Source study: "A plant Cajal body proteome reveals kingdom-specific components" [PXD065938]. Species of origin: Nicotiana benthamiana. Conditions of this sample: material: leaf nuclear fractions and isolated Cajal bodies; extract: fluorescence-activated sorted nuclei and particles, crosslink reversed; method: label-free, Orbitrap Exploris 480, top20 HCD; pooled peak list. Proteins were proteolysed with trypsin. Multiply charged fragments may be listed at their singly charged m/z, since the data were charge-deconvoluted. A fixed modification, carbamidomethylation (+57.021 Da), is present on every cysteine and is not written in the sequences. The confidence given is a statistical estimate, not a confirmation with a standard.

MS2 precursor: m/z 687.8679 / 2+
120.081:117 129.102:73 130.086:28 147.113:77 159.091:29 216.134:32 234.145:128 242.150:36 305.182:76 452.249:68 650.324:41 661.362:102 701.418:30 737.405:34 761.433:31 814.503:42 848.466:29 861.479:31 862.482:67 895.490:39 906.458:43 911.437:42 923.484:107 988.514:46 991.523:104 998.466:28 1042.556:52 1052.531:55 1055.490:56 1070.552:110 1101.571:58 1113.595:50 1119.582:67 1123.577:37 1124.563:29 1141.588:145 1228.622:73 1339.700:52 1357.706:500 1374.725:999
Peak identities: {"147.11": "y1", "234.15": "y2", "305.18": "y3", "452.25": "y4", "848.47": "y7", "737.41": "b7", "923.48": "b8", "1070.55": "b9", "1141.59": "b10", "1228.62": "b11", "129.10": "y1-H2O", "130.09": "y1-NH3", "216.13": "y2-H2O", "906.46": "b8-NH3", "1123.58": "b10-H2O", "1124.56": "b10-NH3", "895.49": "a8", "1042.56": "a9", "1113.60": "a10", "1374.73": "precursor", "120.08": "F immonium", "159.09": "W immonium"}
Putative peptide: QGANRPLWFASK (almost certain)
Calculated mass: 1373.7204 Da
Explained intensity: 63%
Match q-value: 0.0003